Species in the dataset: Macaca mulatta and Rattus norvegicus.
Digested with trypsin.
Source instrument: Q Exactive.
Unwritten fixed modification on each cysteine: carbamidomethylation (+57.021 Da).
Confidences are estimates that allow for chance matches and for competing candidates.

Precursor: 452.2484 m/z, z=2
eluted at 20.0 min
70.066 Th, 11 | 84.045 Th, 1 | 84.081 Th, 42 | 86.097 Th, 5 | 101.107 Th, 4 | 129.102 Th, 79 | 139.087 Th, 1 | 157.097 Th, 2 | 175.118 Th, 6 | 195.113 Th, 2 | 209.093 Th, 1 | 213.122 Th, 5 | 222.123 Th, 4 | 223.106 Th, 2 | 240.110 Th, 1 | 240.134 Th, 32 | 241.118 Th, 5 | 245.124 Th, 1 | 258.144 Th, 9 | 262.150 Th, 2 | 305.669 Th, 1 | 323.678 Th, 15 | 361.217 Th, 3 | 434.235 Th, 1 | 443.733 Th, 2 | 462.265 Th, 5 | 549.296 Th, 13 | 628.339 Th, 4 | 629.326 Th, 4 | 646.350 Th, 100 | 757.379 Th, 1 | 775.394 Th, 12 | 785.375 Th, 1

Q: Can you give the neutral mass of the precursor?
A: Applying (m/z − 1.00728) × 2 yields 902.482 Da.

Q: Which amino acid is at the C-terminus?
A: Residue: arginine (R).

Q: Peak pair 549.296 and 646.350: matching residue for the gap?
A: The step is 97.054; proline (P) has residue mass 97.053 and matches it.

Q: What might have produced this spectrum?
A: KEPSTVSR
Confidence in the match: secure, 99%

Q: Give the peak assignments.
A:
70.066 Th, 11 imm. P | 84.045 Th, 1 imm. E-H2O | 84.081 Th, 42 imm. K-NH3 | 86.097 Th, 5 ? | 101.107 Th, 4 a1 | 129.102 Th, 79 ? | 139.087 Th, 1 ? | 157.097 Th, 2 ? | 175.118 Th, 6 y1 | 195.113 Th, 2 ? | 209.093 Th, 1 ? | 213.122 Th, 5 ? | 222.123 Th, 4 ? | 223.106 Th, 2 ? | 240.110 Th, 1 ? | 240.134 Th, 32 b2-H2O | 241.118 Th, 5 b2-NH3 | 245.124 Th, 1 y2-NH3 | 258.144 Th, 9 b2 | 262.150 Th, 2 y2 | 305.669 Th, 1 ? | 323.678 Th, 15 y6++ | 361.217 Th, 3 y3 | 434.235 Th, 1 ? | 443.733 Th, 2 p-NH3++ | 462.265 Th, 5 y4 | 549.296 Th, 13 y5 | 628.339 Th, 4 y6-H2O | 629.326 Th, 4 y6-NH3 | 646.350 Th, 100 y6 | 757.379 Th, 1 y7-H2O | 775.394 Th, 12 y7 | 785.375 Th, 1 ?